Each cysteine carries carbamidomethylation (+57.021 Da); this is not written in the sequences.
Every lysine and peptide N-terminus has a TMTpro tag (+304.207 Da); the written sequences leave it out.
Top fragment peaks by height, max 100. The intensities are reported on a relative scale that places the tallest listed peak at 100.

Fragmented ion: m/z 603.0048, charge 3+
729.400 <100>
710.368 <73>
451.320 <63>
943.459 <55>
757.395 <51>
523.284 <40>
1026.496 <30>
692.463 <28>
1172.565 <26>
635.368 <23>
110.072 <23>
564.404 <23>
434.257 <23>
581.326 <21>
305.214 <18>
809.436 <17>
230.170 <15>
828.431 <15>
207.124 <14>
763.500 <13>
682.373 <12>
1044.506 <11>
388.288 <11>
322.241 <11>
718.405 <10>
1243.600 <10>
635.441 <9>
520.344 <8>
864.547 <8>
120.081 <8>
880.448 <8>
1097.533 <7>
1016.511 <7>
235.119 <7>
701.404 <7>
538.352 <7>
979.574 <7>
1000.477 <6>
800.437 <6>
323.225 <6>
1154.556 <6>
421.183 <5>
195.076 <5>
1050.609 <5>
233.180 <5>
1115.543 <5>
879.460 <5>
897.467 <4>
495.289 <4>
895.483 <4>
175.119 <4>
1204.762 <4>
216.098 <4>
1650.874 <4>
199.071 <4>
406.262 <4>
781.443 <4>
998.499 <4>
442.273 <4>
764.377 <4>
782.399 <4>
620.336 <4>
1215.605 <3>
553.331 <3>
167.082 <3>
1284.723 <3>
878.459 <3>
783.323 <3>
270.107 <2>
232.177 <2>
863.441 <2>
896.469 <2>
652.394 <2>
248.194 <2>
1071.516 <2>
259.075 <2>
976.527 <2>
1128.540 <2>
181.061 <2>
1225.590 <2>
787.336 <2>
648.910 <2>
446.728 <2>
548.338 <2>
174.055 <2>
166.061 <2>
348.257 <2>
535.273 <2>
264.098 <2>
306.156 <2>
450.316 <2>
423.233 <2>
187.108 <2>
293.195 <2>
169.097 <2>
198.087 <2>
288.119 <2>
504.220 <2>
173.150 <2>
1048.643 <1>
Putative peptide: W[Dioxidation]PHADTAGAIK [90%]
Chemical formula: C69[13C]14H129N17[15N]4O23; Bonds covered: 10 of 10; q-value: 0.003; Protein: ES1 protein homolog, mitochondrial (GATD3A, A0A9F2PMT1); Residues: 126-136; Measured neutral mass: 1805.993 Da
Peak assignments: 729.400 -> a3, 451.320 -> y1, 943.459 -> b5, 757.395 -> b3, 523.284 -> b1, 1026.496 -> b6-18, 692.463 -> y4, 1172.565 -> b8, 110.072 -> imm(H), 564.404 -> y2, 305.214 -> tag ion, 828.431 -> b4, 207.124 -> internal PH-28, 763.500 -> y5, 1044.506 -> b6, 1243.600 -> b9, 635.441 -> y3, 864.547 -> y6, 1097.533 -> b7-18, 1016.511 -> a6, 235.119 -> internal PH, 979.574 -> y7, 800.437 -> a4, 1154.556 -> b8-18, 421.183 -> internal PHAD, 1050.609 -> y8, 1115.543 -> b7, 495.289 -> a1, 620.336 -> b2, 1215.605 -> a9, 1284.723 -> y10, 270.107 -> internal ADT-18, 1225.590 -> b9-18, 306.156 -> internal PHA, 288.119 -> internal ADT

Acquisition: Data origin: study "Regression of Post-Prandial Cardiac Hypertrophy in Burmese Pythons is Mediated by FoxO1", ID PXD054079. Source species: Python bivittatus. Sample conditions: material: heart ventricle tissue; mixed: pooled feeding timepoints (TMT multiplex). Protease for the digest: trypsin. Instrument for these spectra: Q Exactive HF-X. Peaks come from MaxQuant's processed lists, in which most multiply charged fragments are given as 1+.